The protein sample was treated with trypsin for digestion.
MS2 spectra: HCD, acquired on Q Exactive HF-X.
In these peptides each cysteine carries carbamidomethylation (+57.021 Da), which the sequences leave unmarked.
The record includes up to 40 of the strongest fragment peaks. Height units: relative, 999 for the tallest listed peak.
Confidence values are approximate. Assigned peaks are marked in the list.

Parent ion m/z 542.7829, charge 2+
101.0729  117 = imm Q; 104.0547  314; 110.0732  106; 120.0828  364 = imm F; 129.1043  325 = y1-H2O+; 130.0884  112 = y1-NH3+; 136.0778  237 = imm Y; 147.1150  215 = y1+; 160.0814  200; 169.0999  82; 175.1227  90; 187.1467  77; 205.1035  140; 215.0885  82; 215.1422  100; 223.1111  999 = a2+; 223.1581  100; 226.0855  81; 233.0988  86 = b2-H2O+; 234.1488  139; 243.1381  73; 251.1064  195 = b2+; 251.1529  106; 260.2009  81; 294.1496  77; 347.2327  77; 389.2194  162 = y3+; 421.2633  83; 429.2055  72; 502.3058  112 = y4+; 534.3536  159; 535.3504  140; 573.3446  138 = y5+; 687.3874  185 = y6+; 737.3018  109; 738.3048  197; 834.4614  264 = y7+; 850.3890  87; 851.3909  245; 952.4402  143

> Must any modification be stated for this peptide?
None.

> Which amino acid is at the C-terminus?
K, that is, lysine.

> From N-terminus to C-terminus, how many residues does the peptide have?
Length: 9 residues.

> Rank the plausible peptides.
- SYFNALNQK, high, 99%

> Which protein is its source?
Probable butyrate kinase (buk, A0A2X0QIZ3, Brochothrix thermosphacta), residues 162 to 170.

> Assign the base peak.
The peak at m/z 223.1111 is the ion a2+, which here means the first 2 residues (SY), charge 1+, minus CO.

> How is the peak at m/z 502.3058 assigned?
The ion observed at m/z 502.3058 is y4+. It represents the last 4 residues (LNQK), charge 1+.

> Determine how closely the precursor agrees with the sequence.
Taking 542.7747 as the calculated m/z, the error equals +15.1 ppm.